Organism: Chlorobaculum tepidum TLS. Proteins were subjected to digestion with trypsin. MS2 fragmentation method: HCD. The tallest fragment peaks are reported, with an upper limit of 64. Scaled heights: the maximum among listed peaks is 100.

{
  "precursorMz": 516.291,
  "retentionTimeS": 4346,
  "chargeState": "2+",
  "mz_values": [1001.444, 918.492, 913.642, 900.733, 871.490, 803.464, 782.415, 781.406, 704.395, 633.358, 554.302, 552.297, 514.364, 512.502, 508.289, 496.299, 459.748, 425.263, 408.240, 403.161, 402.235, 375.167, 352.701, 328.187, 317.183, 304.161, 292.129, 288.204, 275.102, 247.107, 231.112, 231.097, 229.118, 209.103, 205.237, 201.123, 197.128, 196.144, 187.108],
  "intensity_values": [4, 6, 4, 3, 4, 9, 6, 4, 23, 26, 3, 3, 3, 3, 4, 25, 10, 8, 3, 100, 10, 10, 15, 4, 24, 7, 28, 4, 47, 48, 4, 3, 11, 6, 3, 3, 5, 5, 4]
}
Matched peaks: 288.204 y2, 425.263 y3, 496.299 y4, 633.358 y5, 317.183 y5++, 704.395 y6, 352.701 y6++, 803.464 y7, 402.235 y7++, 918.492 y8, 459.748 y8++, 229.118 b2, 328.187 b3, 304.161 b6++, 408.240 y3-NH3, 201.123 a2
Matches:
1) LDVAHAHLR, secure, 99%
Modifications: none | Formula: C45H74N16O12 | Monoisotopic mass: 1030.5672 Da | Matched intensity: 38% | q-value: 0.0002 | Protein match: Alpha oxoglutarate ferredoxin oxidoreductase, alpha subunit (CT0163, Q8KG07) | Location: 551-559 | Species: Chlorobaculum tepidum | Specificity: one end was not made by the enzyme | Residues whose order the peaks leave open: L8-R9